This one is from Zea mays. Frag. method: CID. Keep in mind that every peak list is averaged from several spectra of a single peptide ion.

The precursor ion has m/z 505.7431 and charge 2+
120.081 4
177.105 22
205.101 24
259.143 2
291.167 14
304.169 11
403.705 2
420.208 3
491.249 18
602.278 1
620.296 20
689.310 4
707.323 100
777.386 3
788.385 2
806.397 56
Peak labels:
ion	m/z
y(3)	291.167
y(4)	420.208
y(5)	491.249
y(6)	620.296
y(7)	707.323
y(8)	806.397
y(8) 2+	403.705
b(2)	205.101
b(3)	304.169
y(6)-H2O	602.278
y(7)-H2O	689.310
y(8)-H2O	788.385
a(2)	177.105
immonium F	120.081
Peptide: GFVSEAESGK (99%)
Modified residues: none
Formula: C43H67N11O17
Intensity explained: 98%